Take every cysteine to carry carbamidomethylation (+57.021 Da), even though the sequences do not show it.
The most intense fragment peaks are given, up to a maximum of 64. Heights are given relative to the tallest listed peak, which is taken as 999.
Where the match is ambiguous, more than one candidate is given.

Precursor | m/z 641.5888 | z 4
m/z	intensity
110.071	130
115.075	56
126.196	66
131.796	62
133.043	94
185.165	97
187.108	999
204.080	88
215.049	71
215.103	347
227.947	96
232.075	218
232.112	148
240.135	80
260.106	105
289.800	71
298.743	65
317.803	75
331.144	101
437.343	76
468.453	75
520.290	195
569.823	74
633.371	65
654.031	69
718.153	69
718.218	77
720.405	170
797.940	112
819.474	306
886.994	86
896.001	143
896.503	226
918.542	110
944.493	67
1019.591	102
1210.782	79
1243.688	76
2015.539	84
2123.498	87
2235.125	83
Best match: DVACVLDPVHTISHTVVSLPTFR
Estimated probability: 0.90
Monoisotopic mass: 2562.3264 Da
Precursor mass error: -0.1 ppm
Bonds covered: 10 of 22
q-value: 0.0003
Specificity: one end was not made by the enzyme
Order not fixed by the main ion series: D1-V2, A3-D7, P8-V9, H10-I12, S13-H14, P20-R23
Explained peaks:
110.071: immonium H
133.043: immonium C(cam)
187.108: a2+
204.080: int AC-CO
215.103: b2+
232.075: int AC
232.112: int CV-CO
260.106: int CV
331.144: int VAC
520.290: y4+
569.823: y10-H2O++
633.371: y5+
720.405: y6+
797.940: y14++
819.474: y7+
886.994: y16-H2O++
896.001: y16++
896.503: y16++ isotope
918.542: y8+
1019.591: y9+
1243.688: y11+

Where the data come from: Proteins were digested with trypsin. Run on Q Exactive.